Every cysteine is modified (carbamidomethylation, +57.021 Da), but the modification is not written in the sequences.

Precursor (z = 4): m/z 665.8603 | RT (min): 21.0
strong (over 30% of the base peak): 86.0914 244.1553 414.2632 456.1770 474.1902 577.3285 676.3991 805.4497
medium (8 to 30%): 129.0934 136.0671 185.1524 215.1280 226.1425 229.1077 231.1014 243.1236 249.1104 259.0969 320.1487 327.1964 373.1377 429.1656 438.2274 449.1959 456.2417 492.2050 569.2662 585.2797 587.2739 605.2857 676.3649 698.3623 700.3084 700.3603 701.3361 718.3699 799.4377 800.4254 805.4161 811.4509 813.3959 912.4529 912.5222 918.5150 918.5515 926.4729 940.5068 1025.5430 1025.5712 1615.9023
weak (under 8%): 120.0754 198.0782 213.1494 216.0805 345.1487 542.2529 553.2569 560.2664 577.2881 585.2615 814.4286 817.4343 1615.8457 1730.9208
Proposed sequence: EFNTLLVIDPTKEEILEVYGLPK
Confidence: firm
PTMs: none
Theoretical neutral mass: 2659.4360 Da
Bonds covered: 11 of 22
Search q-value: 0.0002
Observed mass: 2659.412 Da
Order not fixed by the main ion series: E1-T4, P10-I15, G20-K23
Peaks accounted for:
ion	m/z
y4	414.2632
internal EVYG	449.1959
internal PTKE	456.2417
b4-H2O	474.1902
b4	492.2050
a5	577.2881
y5	577.3285
internal PTKEE	585.2797
b5-H2O	587.2739
b5	605.2857
y6	676.3991
internal PTKEEI	698.3623
b6-H2O	700.3603
b6-NH3	701.3361
b6	718.3699
b7-H2O	799.4377
b7-NH3	800.4254
y7	805.4497
b7	817.4343
b8-H2O	912.5222
y8	918.5150
y14	1615.9023
y15	1730.9208

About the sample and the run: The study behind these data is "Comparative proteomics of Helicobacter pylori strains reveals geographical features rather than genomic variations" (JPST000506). Recorded for this sample: organism: Helicobacter pylori. The digestion used trypsin.